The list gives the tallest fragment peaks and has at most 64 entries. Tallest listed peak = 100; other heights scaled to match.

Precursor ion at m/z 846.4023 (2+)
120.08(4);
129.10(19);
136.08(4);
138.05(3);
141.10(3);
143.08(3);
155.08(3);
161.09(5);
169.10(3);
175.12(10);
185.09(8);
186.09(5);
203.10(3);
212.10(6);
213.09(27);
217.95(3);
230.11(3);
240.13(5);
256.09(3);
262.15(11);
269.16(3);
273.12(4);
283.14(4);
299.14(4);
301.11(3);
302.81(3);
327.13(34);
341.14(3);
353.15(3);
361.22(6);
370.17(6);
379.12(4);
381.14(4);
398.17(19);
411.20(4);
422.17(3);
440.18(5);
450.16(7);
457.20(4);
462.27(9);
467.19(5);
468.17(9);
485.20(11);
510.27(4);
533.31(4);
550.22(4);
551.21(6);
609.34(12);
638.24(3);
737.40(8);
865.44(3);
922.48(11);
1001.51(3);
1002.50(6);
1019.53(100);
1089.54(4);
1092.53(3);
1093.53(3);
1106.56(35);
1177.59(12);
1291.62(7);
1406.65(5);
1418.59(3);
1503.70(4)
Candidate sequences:
1. STPDNASPGQQFTVSR [0.99]
Molecular formula: C70H110N22O27
Theoretical neutral mass: 1690.7911 Da
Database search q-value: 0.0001
Residues the ladder does not order: S1-T2
Assignments: y9 (1019.53) | y10 (1106.56) | PDN internal (327.13) | PD internal (213.09) | PDNA internal (398.17) | y11 (1177.59) | y5 (609.34) | PDNAS internal (485.20) | y2 (262.15) | y8 (922.48) | y1 (175.12) | y4 (462.27) | y6 (737.40) | SP internal (185.09) | y12 (1291.62) | NASP internal (370.17) | y3 (361.22) | y9-NH3 (1002.50) | a2 (161.09) | y13 (1406.65) | NA internal (186.09) | y14 (1503.70) | y10-NH3 (1089.54) | PGQQ internal (411.20) | PGQ internal (283.14) | imm F (120.08) | y9(2+) (510.27) | NAS internal (273.12) | DNA internal (301.11) | y9-H2O (1001.51) | y7 (865.44) | PG internal (155.08)

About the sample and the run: The sample: material: conidial surface peptides (trypsin shaving); medium: potato dextrose agar. Digest: trypsin. What were the spectra measured on? Q Exactive HF.